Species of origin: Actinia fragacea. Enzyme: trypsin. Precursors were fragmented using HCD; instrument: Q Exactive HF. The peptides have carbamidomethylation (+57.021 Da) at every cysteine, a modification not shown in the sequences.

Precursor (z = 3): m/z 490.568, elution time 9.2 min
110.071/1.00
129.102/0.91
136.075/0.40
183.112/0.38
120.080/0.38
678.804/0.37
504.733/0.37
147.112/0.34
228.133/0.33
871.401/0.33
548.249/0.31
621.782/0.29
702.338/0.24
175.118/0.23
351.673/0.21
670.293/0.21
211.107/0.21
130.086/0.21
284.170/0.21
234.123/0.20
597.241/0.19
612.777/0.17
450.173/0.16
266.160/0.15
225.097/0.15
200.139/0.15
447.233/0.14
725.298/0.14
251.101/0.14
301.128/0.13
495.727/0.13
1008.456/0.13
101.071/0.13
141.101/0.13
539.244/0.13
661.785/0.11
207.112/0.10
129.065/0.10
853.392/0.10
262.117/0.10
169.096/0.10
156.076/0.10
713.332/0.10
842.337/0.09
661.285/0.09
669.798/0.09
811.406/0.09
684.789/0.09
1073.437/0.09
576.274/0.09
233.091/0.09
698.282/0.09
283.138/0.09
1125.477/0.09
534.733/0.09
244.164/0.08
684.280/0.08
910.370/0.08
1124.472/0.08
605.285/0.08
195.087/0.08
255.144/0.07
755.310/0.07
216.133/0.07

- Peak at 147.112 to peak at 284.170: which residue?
  The two peaks differ by 137.058; this matches histidine (H), residue mass 137.059.

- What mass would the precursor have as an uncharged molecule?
  Neutral mass = 3 × (m/z − 1.00728) = 1468.682 Da.

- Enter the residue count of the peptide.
  12 residues long.

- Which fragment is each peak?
  147.112 is y1 | 284.170 is y2 | 447.233 is y3 | 576.274 is y4 | 713.332 is y5 | 871.401 is y7 | 1008.456 is y8 | 504.733 is y8^2 | 548.249 is y9^2 | 621.782 is y10^2 | 678.804 is y11^2 | 228.133 is b2 | 129.102 is y1-H2O | 130.086 is y1-NH3 | 266.160 is y2-H2O | 853.392 is y7-H2O | 495.727 is y8-H2O^2 | 539.244 is y9-H2O^2 | 612.777 is y10-H2O^2 | 669.798 is y11-H2O^2 | 670.293 is y11-NH3^2 | 211.107 is b2-NH3 | 200.139 is a2 | 195.087 is internal HG | 225.097 is internal SH | 234.123 is internal NF-CO | 262.117 is internal NF | 301.128 is internal YH | 110.071 is imm. H | 120.080 is imm. F | 136.075 is imm. Y

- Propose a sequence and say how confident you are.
  LNFSHGTHEYHK
Certainty: almost certain

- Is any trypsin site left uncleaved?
  No, none.

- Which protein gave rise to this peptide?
  Pyruvate kinase (LOC116300021, A0A6P8I9C5, Actinia tenebrosa), residues 77 to 88.